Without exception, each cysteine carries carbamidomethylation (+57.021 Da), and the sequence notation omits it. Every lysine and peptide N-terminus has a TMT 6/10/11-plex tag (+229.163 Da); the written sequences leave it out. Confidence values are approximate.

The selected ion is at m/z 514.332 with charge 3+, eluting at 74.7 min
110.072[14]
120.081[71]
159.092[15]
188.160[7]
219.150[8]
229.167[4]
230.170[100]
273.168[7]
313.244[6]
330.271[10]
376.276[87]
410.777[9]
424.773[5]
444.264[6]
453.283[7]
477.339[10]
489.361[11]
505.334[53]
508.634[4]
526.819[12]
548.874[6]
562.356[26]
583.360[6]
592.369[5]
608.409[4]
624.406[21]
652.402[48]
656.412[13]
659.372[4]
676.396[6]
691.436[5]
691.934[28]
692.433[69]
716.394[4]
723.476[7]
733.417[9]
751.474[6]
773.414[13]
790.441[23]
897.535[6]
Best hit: GKGFGFIK, confident, 99%
Modifications: only the fixed ones
Formula: C66[13C]12H124N13[15N]3O15
Monoisotopic mass: 1539.9746 Da
Source protein: Splicing factor, proline- and glutamine-rich (Sfpq, Q8VIJ6)
Position in protein: 323-330
Protein's organism: Mus musculus
Peak assignments:
- 120.08: F immonium
- 230.17: whole tag
- 376.28: y1
- 424.77: b4^2
- 453.28: b5^2
- 489.36: y2
- 526.82: b6^2
- 562.36: KGF internal
- 583.36: b7^2
- 897.54: y6

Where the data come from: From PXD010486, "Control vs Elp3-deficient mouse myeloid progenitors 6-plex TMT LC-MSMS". Species sampled: Mus musculus. FACS-sorted Lin- Sca1- Kit+ cells; RIPA lysis, methanol-chloroform precipitation, TCEP/iodoacetamide, trypsin; TMT 6-plex labelling, offline C18 reversed-phase fractionation into 10 pools; nanoLC C18, Q Exactive Plus, top-20 DDA HCD. The sample: material: bone marrow myeloid progenitor cells (Lineage- Sca1- Kit+); genotypes mixed: control (Elp3 floxed) and Elp3-deficient (Elp3 floxed vav-iCre), 3 each. Peptides were produced with trypsin as the protease.